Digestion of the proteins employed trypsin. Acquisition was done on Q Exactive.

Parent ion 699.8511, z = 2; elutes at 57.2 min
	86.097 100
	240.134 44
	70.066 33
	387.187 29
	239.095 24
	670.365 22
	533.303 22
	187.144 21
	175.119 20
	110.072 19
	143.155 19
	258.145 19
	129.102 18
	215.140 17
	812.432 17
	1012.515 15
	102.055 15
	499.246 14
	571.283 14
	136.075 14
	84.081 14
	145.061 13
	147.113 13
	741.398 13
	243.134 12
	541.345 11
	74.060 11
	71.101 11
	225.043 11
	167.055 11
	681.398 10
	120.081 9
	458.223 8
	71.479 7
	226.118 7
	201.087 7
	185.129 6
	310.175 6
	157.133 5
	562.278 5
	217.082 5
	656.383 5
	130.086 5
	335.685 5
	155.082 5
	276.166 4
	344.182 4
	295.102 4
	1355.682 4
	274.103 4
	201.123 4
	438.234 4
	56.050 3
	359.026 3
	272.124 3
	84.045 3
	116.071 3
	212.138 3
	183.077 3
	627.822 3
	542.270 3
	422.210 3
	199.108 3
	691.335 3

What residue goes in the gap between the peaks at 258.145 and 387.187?
Peak-to-peak difference 129.042; matches glutamate (E), residue mass 129.043.

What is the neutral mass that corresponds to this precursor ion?
1397.688 Da, which is the difference m/z − 1.00728 multiplied by 2.

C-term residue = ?
R (arginine).

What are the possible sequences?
{"[Carbamyl]-TIEAEAAHGTVTR": "90%"}

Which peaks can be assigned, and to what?
- 175.119: y(1)
- 276.166: y(2)
- 533.303: y(5)
- 670.365: y(6)
- 335.685: y(6)^2+
- 741.398: y(7)
- 812.432: y(8)
- 1012.515: y(10)
- 571.283: y(11)^2+
- 627.822: y(12)^2+
- 145.061: b(1)
- 258.145: b(2)
- 387.187: b(3)
- 458.223: b(4)
- 562.278: b(11)^2+
- 240.134: b(2)-H2O
- 691.335: precursor-NH3^2+
- 183.077: int. EA-H2O
- 201.087: int. EA
- 201.123: int. TV
- 215.140: int. IE-CO
- 243.134: int. IE
- 272.124: int. AEA
- 74.060: Imm-T
- 84.045: Imm-E-H2O
- 86.097: Imm-L/I
- 102.055: Imm-E
- 110.072: Imm-H

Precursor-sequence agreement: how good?
Since the calculated m/z is 699.8522, the error works out to -1.6 ppm.

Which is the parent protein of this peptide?
Isocitrate dehydrogenase [NADP], mitochondrial (IDH2, P48735), residues 341 to 353.

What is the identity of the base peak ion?
That peak, m/z 86.097, is Imm-L/I: the immonium ion of leucine or isoleucine.